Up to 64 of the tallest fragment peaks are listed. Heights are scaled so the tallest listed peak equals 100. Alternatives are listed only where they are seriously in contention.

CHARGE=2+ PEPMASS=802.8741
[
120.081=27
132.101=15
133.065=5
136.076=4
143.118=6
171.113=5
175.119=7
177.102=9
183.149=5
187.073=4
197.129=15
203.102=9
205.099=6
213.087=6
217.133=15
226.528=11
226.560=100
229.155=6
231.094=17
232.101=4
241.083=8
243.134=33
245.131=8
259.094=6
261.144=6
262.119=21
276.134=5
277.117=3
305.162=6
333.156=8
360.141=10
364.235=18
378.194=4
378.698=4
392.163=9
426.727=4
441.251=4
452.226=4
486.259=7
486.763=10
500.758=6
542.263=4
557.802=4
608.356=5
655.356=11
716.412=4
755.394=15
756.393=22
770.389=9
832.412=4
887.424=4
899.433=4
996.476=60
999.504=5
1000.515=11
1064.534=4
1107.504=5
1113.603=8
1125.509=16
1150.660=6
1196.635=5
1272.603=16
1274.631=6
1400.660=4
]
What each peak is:
175.119	y1
542.263	y4
655.356	y5
770.389	y6
899.433	y7
996.476	y8
1125.509	y9
1272.603	y10
1400.660	y12
205.099	b2
262.119	b3
333.156	b4
1107.504	y9-H2O
177.102	a2
305.162	a4
276.134	int(FGA)
120.081	immonium F
136.076	immonium Y
First choice: GFGAFEPEDIFGYR - 99%
Mods: none | Calculated mass: 1603.7307 Da | Precursor mass error: +1.8 ppm | Cleavages seen: 10 of 13 | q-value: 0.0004 | Taxon: Fervidobacterium changbaicum | Observed mass: 1603.734 Da

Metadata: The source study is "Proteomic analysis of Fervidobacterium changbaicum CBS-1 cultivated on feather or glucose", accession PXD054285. The sample under study is from Fervidobacterium changbaicum. The protease used was trypsin. Measured on Orbitrap Exploris 480.